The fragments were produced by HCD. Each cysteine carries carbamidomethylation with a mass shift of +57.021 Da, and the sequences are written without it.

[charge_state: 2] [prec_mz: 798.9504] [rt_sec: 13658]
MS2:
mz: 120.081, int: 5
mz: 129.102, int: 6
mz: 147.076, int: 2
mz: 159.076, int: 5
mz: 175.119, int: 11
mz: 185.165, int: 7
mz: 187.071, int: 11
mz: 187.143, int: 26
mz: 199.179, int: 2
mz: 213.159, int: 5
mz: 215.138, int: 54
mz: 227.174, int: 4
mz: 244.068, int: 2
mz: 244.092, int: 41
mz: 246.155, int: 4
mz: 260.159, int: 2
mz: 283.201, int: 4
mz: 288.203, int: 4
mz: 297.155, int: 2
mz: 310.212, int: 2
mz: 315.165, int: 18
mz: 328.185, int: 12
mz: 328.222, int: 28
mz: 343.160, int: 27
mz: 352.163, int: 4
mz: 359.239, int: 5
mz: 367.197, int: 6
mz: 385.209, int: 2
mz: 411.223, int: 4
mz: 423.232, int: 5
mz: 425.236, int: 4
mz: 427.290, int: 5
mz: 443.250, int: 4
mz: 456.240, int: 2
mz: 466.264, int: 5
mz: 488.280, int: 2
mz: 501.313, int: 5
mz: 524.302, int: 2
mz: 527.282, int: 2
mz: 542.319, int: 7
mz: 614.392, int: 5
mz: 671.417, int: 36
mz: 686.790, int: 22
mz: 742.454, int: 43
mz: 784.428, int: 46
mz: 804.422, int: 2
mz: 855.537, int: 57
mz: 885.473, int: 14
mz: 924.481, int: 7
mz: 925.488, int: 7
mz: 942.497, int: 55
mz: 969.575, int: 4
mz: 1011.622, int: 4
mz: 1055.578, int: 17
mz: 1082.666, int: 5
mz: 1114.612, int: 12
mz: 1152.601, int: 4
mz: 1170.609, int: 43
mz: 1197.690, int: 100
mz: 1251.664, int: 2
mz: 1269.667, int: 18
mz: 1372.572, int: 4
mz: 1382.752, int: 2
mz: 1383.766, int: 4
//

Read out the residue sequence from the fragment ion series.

The neutral mass is 1595.886 Da for the 2+ precursor at m/z 798.9504.

y series, C-terminal end first, starting from the mass of water plus a proton (19.018):
y1 175.119: +156.101 = R
y2 246.155: +71.036 = A
y3 359.239: +113.084 = L/I
y4 488.280: +129.041 = E
y? 784.428: +296.148 = residues not identified by this step
y? 885.473: +101.045 = T
y? 942.497: +57.024 = G
y? 1055.578: +113.081 = L/I
y? 1170.609: +115.031 = D
y? 1269.667: +99.058 = V
y? 1382.752: +113.085 = L/I
Taking the last y ion from MH+ leaves 214.14 = a gap, perhaps L/I + T

We read the b series from the N-terminus, starting from a proton (1.007):
b2 215.138: +214.131 = a gap, perhaps L/I + T
b3 328.222: +113.084 = L/I
b4 427.290: +99.068 = V
b5 542.319: +115.029 = D

These singly charged ions give only part of the sequence: [gap 214.131]LVDLGT[gap 296.148]ELAR. L = Leu or Ile.

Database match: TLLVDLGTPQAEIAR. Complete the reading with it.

214.131 = TL (calculated 214.132)
296.148 = PQA (calculated 296.148)
Whole peptide: calculated 1595.888 Da, measured 1595.886.

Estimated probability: 0.99
Labelled peaks: {"y1": 175.12, "y2": 246.16, "y3": 359.24, "y4": 488.28, "y7": 784.43, "y8": 885.47, "y9": 942.50, "y10": 1055.58, "y11": 1170.61, "y12": 1269.67, "y13": 1382.75, "b2": 215.14, "b3": 328.22, "b4": 427.29, "b5": 542.32, "y9-H2O": 924.48, "y11-H2O": 1152.60, "y12-H2O": 1251.66, "b3-H2O": 310.21, "b5-H2O": 524.30, "a2": 187.14, "int(GT)": 159.08, "int(LV-CO)": 185.17, "int(LL-CO)": 199.18, "int(LV)": 213.16, "int(LL)": 227.17, "int(PQA)": 297.16, "int(LVD)": 328.19, "int(VDLG)": 385.21, "y9-H2O iso1": 925.49}